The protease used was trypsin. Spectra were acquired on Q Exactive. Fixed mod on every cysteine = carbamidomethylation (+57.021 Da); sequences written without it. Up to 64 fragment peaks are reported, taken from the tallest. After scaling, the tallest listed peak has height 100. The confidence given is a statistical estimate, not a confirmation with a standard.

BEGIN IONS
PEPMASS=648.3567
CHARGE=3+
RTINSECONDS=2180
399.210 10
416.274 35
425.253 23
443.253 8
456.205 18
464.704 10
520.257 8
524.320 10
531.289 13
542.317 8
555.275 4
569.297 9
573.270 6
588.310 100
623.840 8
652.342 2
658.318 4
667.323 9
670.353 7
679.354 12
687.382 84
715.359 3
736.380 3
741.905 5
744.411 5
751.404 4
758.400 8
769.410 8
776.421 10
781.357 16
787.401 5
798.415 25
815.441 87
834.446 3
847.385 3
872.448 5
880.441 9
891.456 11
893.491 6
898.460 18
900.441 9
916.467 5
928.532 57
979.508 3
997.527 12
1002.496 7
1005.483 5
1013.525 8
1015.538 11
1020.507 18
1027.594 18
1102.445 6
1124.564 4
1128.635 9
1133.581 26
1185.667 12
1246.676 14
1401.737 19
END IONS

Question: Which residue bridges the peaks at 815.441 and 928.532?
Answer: The distance between the peaks is 113.091, which fits the residue mass of leucine or isoleucine (L/I), 113.084.

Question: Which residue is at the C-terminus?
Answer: Residue: arginine (R).

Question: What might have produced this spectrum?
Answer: EVTIVN[+0.9840]TGTVLQVGDGIAR, 0.95

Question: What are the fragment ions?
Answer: {"y6": 588.310, "y8": 815.441, "y7": 687.382, "y9": 928.532, "y8-NH3": 798.415, "y14": 1401.737, "y10": 1027.594, "b9-H2O": 898.460, "y5": 531.289, "b10-H2O": 997.527, "y12": 1185.667, "b10": 1015.538, "b5-H2O": 524.320, "b11": 1128.635, "b4": 443.253, "b5": 542.317, "b7": 758.400, "y7-NH3": 670.353, "y15-H2O²⁺": 741.905, "b9": 916.467}

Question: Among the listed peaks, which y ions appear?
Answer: y5, y6, y7, y8, y9, y10, y12 and y14.

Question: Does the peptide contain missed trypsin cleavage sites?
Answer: None were missed.

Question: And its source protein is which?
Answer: ATP synthase subunit alpha, chloroplastic (atpA, P56757), residues 23 to 41.

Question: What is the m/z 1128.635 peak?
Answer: m/z 1128.635 is b11: the first 11 residues (EVTIVNTGTVL), charge 1+.